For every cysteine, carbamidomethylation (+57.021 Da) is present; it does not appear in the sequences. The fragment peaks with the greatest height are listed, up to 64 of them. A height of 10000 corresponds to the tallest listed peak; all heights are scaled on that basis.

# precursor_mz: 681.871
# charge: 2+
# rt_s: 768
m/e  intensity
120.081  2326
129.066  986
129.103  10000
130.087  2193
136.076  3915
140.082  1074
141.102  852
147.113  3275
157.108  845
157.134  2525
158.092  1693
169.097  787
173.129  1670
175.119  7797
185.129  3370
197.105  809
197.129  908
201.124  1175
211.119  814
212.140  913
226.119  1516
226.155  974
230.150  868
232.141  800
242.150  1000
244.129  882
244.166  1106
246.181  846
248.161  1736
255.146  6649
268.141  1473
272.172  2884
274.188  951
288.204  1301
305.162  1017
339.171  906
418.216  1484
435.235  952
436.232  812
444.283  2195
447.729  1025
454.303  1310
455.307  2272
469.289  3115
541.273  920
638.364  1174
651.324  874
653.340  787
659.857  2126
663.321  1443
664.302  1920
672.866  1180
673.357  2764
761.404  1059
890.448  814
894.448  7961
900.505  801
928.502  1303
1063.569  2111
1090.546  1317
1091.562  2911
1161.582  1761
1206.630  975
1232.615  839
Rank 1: LAAGRPFNTYPR
Assignment confidence: 90%
Monoisotopic mass: 1361.7204 Da; Matched intensity: 50%; From protein: Serine/threonine-protein kinase PAK 4 (PAK4, O96013); Residues: 199-210; Measured neutral mass: 1361.727 Da; Residues the ladder does not order: L1-A2, A3-R5, P6-T9
Interpreted peaks: immonium F (120.081), internal AG (129.066), immonium Y (136.076), y1-H2O (157.108), a2 (157.134), y1-NH3 (158.092), y1 (175.119), b2 (185.129), y2-NH3 (255.146), y2 (272.172), y3 (435.235), y7(2+) (447.729), b5 (469.289), parent-H2O(2+) (672.866), parent-NH3(2+) (673.357), y7 (894.448), a9 (900.505), b9 (928.502), a10 (1063.569), y9-NH3 (1090.546), b10 (1091.562), y10-NH3 (1161.582), y11-NH3 (1232.615)

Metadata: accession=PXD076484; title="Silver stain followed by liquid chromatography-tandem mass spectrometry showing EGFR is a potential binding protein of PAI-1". The sample was obtained from Homo sapiens. Sample conditions: strain: Panc-1; material: pancreatic ductal adenocarcinoma cells; treatment: pull-down with bait Flag-PAI-1; extract: anti-Flag immunoprecipitate. The digest was prepared with trypsin. Fragment spectra were generated by HCD and measured on Q Exactive Plus.